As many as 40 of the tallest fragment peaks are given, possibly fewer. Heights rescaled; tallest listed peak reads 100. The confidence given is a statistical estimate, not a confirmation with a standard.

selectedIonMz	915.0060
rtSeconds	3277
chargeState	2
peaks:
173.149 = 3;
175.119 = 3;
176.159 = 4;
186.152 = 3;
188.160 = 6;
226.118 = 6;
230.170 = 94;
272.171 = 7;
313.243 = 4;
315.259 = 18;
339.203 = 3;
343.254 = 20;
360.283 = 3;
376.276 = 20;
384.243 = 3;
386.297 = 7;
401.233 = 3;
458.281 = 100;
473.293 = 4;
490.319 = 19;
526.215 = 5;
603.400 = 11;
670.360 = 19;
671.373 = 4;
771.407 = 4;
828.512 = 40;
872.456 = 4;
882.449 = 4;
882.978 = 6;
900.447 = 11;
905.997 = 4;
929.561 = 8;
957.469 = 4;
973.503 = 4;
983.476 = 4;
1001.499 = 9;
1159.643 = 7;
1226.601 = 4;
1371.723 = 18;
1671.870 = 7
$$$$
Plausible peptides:
#1 (+229.16)-LDPDTETPQLNK(+229.16) - 0.99
Modifications: a TMT 6/10/11-plex tag on the N-terminus and a TMT 6/10/11-plex tag on K12
Formula: C74[13C]8H135N17[15N]2O27
Theoretical neutral mass: 1827.9984 Da
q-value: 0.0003
Protein: G2 and S phase-expressed protein 1 (Gtse1, Q8R080)
Protein positions: 414-425
Protein's organism: Mus musculus
Observed mass: 1827.997 Da
Matched peaks: y1 (376.276) | y2 (490.319) | y3 (603.400) | y5 (828.512) | y6 (929.561) | y8 (1159.643) | y10 (1371.723) | b1 (343.254) | b2 (458.281) | b4 (670.360) | b5 (771.407) | b6 (900.447) | b7 (1001.499) | b9 (1226.601) | y2-NH3 (473.293) | a1 (315.259) | a6 (872.456) | a7 (973.503) | precursor-H2O 2+ (905.997) | int. PQ (226.118) | int. PQL (339.203) | tag ion (230.170)

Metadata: Species in the dataset: Homo sapiens and Mus musculus. Digest: trypsin. Fragmented using HCD.